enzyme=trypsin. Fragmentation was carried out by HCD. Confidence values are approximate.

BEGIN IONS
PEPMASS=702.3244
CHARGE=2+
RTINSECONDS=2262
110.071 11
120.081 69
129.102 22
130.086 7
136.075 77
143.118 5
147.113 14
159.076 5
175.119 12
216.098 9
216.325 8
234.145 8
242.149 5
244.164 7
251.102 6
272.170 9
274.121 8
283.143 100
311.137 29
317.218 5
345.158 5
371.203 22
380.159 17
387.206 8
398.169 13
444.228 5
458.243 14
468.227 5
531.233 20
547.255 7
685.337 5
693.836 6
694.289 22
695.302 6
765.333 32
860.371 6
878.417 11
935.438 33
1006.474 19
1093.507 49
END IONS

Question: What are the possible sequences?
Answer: {"FYSAGLAYC[Carbamidomethyl]HSK": "confident"}

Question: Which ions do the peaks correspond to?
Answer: 110.071 imm(H), 120.081 imm(F), 129.102 y1-H2O+, 130.086 y1-NH3+, 136.075 imm(Y), 147.113 y1+, 159.076 int. SA, 216.098 int. SAG, 234.145 y2+, 242.149 int. AGL, 251.102 int. YS, 283.143 a2+, 311.137 b2+, 371.203 y3+, 380.159 b3-H2O+, 398.169 b3+, 468.227 y8++, 531.233 y4+, 547.255 y10++, 694.289 y5+, 765.333 y6+, 878.417 y7+, 935.438 y8+, 1006.474 y9+, 1093.507 y10+

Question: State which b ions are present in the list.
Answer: b2 and b3.

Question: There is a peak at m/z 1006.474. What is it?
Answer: The ion observed at m/z 1006.474 is y9+. It represents the last 9 residues (AGLAYCHSK), charge 1+.

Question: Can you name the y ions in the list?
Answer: y1, y2, y3, y4, y5, y6, y7, y8, y9 and y10.